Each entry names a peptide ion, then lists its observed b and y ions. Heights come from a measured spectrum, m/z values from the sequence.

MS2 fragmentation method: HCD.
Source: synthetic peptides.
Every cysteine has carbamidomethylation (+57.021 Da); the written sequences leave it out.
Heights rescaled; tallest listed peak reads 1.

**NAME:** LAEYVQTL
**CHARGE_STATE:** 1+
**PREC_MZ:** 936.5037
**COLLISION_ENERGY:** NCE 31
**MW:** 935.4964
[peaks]
132.102 (rel. 0.200) y1,
185.128 (rel. 0.470) b2,
233.150 (rel. 0.090) y2,
314.171 (rel. 1.000) b3,
361.208 (rel. 0.180) y3,
460.277 (rel. 0.040) y4,
477.234 (rel. 0.630) b4,
576.303 (rel. 0.290) b5,
704.361 (rel. 0.070) b6,
805.409 (rel. 0.050) b7

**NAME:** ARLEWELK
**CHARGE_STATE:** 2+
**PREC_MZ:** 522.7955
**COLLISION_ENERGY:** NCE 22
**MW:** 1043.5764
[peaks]
147.113 (rel. 0.280) y1,
228.146 (rel. 0.030) b2,
260.197 (rel. 0.730) y2,
389.239 (rel. 0.010) y3,
393.201 (rel. 0.040) b6^2,
449.743 (rel. 0.030) b7^2,
470.272 (rel. 0.120) b4,
575.319 (rel. 0.100) y4,
656.352 (rel. 0.050) b5,
785.394 (rel. 1.000) b6,
817.445 (rel. 0.040) y6,
898.478 (rel. 0.400) b7

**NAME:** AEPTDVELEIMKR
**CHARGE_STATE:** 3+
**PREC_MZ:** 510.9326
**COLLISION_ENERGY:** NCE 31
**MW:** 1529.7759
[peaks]
175.119 (rel. 0.170) y1,
201.087 (rel. 0.340) b2,
274.173 (rel. 0.070) y4^2,
303.214 (rel. 0.050) y2,
338.694 (rel. 0.020) y5^2,
395.236 (rel. 0.060) y6^2,
434.254 (rel. 0.160) y3,
459.758 (rel. 0.060) y7^2,
509.292 (rel. 0.140) y8^2,
547.338 (rel. 0.200) y4,
566.805 (rel. 0.300) y9^2,
617.329 (rel. 0.440) y10^2,
665.855 (rel. 1.000) y11^2,
676.381 (rel. 0.250) y5,
789.465 (rel. 0.200) y6,
918.508 (rel. 0.230) y7,
1017.576 (rel. 0.080) y8,
1132.603 (rel. 0.160) y9,
1233.651 (rel. 0.080) y10

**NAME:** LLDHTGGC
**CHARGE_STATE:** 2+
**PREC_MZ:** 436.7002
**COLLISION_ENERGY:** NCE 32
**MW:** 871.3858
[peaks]
179.048 (rel. 0.880) y1,
227.175 (rel. 0.100) b2,
236.070 (rel. 0.400) y2,
293.091 (rel. 0.070) y3,
394.139 (rel. 0.330) y4,
479.261 (rel. 0.080) b4,
531.198 (rel. 0.420) y5,
580.309 (rel. 0.040) b5,
637.330 (rel. 0.040) b6,
646.225 (rel. 1.000) y6,
694.352 (rel. 0.120) b7,
759.309 (rel. 0.950) y7

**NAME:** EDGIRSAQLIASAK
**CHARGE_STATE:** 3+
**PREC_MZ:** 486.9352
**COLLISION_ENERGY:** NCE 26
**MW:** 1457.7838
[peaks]
147.113 (rel. 0.137) y1,
218.150 (rel. 0.075) y2,
245.077 (rel. 0.075) b2,
245.155 (rel. 0.150) y5^2,
301.697 (rel. 0.075) y6^2,
302.098 (rel. 0.012) b3,
305.182 (rel. 0.200) y3,
365.727 (rel. 0.038) y7^2,
376.219 (rel. 0.962) y4,
429.209 (rel. 0.038) b8^2,
485.751 (rel. 0.025) b9^2,
489.303 (rel. 1.000) y5,
522.812 (rel. 0.262) y10^2,
579.354 (rel. 0.075) y11^2,
602.387 (rel. 0.675) y6,
607.864 (rel. 0.600) y12^2,
656.846 (rel. 0.075) b13^2,
665.378 (rel. 0.200) y13^2,
729.353 (rel. 0.062) b7,
730.446 (rel. 0.137) y7,
857.411 (rel. 0.075) b8,
970.495 (rel. 0.038) b9

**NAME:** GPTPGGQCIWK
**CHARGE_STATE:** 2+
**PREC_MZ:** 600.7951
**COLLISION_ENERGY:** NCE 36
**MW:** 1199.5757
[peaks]
147.113 (rel. 0.220) y1,
155.081 (rel. 0.940) b2,
256.129 (rel. 0.360) b3,
333.192 (rel. 0.400) y2,
446.276 (rel. 0.070) y3,
473.234 (rel. 0.680) y8^2,
606.307 (rel. 0.190) y4,
734.365 (rel. 0.040) y5,
791.387 (rel. 0.230) y6,
848.408 (rel. 0.660) y7,
945.461 (rel. 1.000) y8,
1046.509 (rel. 0.110) y9

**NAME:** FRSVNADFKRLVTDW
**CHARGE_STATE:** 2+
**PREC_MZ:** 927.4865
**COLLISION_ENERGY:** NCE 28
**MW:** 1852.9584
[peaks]
304.177 (rel. 0.030) b2,
611.328 (rel. 0.030) b10^2,
717.404 (rel. 0.020) b12^2,
789.425 (rel. 0.020) y6,
790.384 (rel. 0.190) b7,
825.442 (rel. 1.000) b14^2,
1064.589 (rel. 0.130) y8,
1550.796 (rel. 0.020) y13

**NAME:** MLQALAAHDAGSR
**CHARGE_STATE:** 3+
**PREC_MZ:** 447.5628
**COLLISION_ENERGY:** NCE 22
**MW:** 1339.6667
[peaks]
175.119 (rel. 0.010) y1,
245.132 (rel. 0.300) b2,
319.172 (rel. 0.030) y3,
321.651 (rel. 0.060) y6^2,
357.170 (rel. 0.070) y7^2,
373.190 (rel. 0.100) b3,
390.210 (rel. 0.070) y4,
392.688 (rel. 0.170) y8^2,
444.228 (rel. 0.040) b4,
449.230 (rel. 0.210) y9^2,
484.749 (rel. 0.630) y10^2,
505.237 (rel. 0.090) y5,
511.758 (rel. 0.010) b10^2,
540.269 (rel. 1.000) b11^2,
548.778 (rel. 0.950) y11^2,
605.320 (rel. 0.440) y12^2,
642.295 (rel. 0.100) y6,
713.333 (rel. 0.080) y7,
784.370 (rel. 0.090) y8,
897.454 (rel. 0.060) y9,
968.491 (rel. 0.020) y10

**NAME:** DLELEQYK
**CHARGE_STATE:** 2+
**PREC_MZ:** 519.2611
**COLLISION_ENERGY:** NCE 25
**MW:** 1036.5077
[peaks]
147.113 (rel. 0.100) y1,
229.118 (rel. 0.530) b2,
310.176 (rel. 0.080) y2,
358.161 (rel. 0.230) b3,
438.235 (rel. 0.100) y3,
461.748 (rel. 0.020) y7^2,
471.245 (rel. 0.060) b4,
567.277 (rel. 0.260) y4,
680.361 (rel. 0.540) y5,
728.346 (rel. 0.040) b6,
809.404 (rel. 1.000) y6,
891.409 (rel. 0.030) b7

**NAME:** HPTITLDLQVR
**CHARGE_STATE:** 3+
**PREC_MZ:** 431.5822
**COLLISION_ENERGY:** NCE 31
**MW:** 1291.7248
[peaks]
175.119 (rel. 0.210) y1,
235.119 (rel. 0.710) b2,
258.169 (rel. 0.030) y4^2,
274.187 (rel. 0.260) y2,
275.653 (rel. 0.020) b5^2,
336.167 (rel. 0.110) b3,
402.246 (rel. 0.600) y3,
449.251 (rel. 0.190) b4,
515.330 (rel. 0.630) y4,
550.298 (rel. 0.320) b5,
630.357 (rel. 1.000) y5,
663.382 (rel. 0.060) b6,
743.441 (rel. 0.180) y6,
778.409 (rel. 0.150) b7,
844.489 (rel. 0.030) y7

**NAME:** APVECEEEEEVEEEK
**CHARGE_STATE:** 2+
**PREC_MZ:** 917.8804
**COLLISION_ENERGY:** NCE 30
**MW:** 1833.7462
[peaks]
147.113 (rel. 0.200) y1,
169.097 (rel. 1.000) b2,
268.166 (rel. 0.450) b3,
276.155 (rel. 0.300) y2,
397.208 (rel. 0.490) b4,
405.198 (rel. 0.250) y3,
534.241 (rel. 0.500) y4,
557.239 (rel. 0.130) b5,
633.309 (rel. 0.310) y5,
686.281 (rel. 0.120) b6,
719.780 (rel. 0.040) y11^2,
762.352 (rel. 0.180) y6,
784.301 (rel. 0.020) y12^2,
815.324 (rel. 0.100) b7,
882.362 (rel. 0.390) y14^2,
891.394 (rel. 0.210) y7,
944.367 (rel. 0.090) b8,
1020.437 (rel. 0.190) y8,
1073.409 (rel. 0.070) b9,
1149.479 (rel. 0.260) y9,
1202.452 (rel. 0.130) b10,
1278.522 (rel. 0.220) y10,
1301.520 (rel. 0.040) b11,
1430.563 (rel. 0.020) b12,
1438.553 (rel. 0.340) y11,
1567.595 (rel. 0.320) y12,
1666.664 (rel. 0.110) y13

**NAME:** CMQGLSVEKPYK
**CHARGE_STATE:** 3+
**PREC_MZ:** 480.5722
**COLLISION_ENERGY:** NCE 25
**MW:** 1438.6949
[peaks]
147.113 (rel. 0.247) y1,
268.166 (rel. 0.034) y4^2,
292.078 (rel. 0.348) b2,
310.176 (rel. 0.067) y2,
332.687 (rel. 0.045) y5^2,
382.221 (rel. 0.124) y6^2,
407.229 (rel. 0.348) y3,
420.137 (rel. 0.135) b3,
425.737 (rel. 0.393) y7^2,
477.158 (rel. 0.259) b4,
482.279 (rel. 0.090) y8^2,
510.790 (rel. 0.764) y9^2,
535.324 (rel. 0.169) y4,
565.770 (rel. 0.034) b10^2,
574.819 (rel. 1.000) y10^2,
590.242 (rel. 0.101) b5,
640.339 (rel. 0.449) y11^2,
664.366 (rel. 0.438) y5,
677.275 (rel. 0.101) b6,
763.435 (rel. 0.180) y6,
850.467 (rel. 0.326) y7,
905.386 (rel. 0.022) b8,
963.551 (rel. 0.034) y8,
1020.572 (rel. 0.079) y9

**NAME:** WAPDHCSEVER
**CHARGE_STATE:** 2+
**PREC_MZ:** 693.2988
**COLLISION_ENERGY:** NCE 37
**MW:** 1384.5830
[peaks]
175.119 (rel. 0.350) y1,
258.124 (rel. 0.130) b2,
304.162 (rel. 0.060) y2,
403.230 (rel. 0.160) y3,
458.701 (rel. 0.910) y7^2,
516.214 (rel. 0.190) y8^2,
532.273 (rel. 0.110) y4,
564.741 (rel. 0.750) y9^2,
600.259 (rel. 0.250) y10^2,
619.305 (rel. 0.520) y5,
779.335 (rel. 1.000) y6,
916.394 (rel. 0.720) y7,
1031.421 (rel. 0.290) y8,
1128.474 (rel. 0.630) y9,
1199.511 (rel. 0.040) y10